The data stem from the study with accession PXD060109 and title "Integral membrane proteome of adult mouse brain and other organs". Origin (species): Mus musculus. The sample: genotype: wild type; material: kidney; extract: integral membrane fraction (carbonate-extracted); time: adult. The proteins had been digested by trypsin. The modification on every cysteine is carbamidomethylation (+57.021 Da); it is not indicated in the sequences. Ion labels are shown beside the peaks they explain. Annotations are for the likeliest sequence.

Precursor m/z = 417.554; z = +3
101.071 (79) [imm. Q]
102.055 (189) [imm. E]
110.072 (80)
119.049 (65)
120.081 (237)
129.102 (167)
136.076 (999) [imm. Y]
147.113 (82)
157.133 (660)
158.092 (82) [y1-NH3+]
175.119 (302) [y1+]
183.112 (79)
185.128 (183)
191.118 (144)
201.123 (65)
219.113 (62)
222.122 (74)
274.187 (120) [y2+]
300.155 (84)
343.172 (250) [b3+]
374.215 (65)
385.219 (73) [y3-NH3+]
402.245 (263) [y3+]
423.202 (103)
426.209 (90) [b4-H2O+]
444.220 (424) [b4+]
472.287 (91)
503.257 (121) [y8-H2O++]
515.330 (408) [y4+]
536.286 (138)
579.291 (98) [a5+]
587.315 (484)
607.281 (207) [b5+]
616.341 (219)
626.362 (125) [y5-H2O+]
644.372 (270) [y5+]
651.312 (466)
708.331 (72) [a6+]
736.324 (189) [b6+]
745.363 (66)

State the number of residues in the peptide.
Peptide length = 10 residues.

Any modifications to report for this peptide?
Nope.

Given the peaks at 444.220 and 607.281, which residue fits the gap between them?
The residue matching the gap of 163.061 is tyrosine (Y), residue mass 163.063.

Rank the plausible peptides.
RADTYELQVR
Confidence in the match: 0.99
Competing matches: none in contention